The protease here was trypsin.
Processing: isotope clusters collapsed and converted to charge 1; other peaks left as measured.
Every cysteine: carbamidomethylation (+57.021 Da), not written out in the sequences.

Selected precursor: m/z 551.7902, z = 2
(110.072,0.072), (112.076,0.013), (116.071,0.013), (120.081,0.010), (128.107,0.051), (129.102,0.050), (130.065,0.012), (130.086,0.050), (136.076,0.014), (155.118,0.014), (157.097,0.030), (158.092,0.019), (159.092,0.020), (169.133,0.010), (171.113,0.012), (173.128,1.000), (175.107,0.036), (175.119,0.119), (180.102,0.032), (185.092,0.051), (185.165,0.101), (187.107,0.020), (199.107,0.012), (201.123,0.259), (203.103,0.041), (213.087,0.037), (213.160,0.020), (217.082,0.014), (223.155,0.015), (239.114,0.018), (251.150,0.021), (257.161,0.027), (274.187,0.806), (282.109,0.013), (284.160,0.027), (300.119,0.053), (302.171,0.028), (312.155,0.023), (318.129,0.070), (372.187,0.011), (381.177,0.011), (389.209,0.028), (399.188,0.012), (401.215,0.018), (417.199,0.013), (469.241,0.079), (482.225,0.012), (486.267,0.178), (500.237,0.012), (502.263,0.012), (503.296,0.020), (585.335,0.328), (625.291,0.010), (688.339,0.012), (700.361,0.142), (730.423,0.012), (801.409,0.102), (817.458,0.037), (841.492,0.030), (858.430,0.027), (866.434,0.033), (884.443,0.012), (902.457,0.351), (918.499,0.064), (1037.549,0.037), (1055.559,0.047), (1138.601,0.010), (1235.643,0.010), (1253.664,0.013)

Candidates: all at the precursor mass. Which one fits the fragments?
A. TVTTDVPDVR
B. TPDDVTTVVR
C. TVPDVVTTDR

Select A (TVTTDVPDVR). b and y ions matched: 9 for A, 3 for B and 3 for C.

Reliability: 0.99
Labelled peaks: y1 = 175.119 | y2 = 274.187 | y4 = 486.267 | y5 = 585.335 | y6 = 700.361 | y7 = 801.409 | y8 = 902.457 | b2 = 201.123 | b3 = 302.171 | y1-NH3 = 158.092 | y2-NH3 = 257.161 | y3-NH3 = 372.187 | y4-NH3 = 469.241 | y8-H2O = 884.443 | b3-H2O = 284.160 | b5-H2O = 500.237 | a2 = 173.128 | internal-TT-CO = 175.107 | internal-PD-CO = 185.092 | internal-TT = 203.103 | internal-PD = 213.087 | internal-TD = 217.082 | internal-TTD-H2O = 300.119 | internal-DVP = 312.155 | internal-TTD = 318.129 | internal-VTTD = 417.199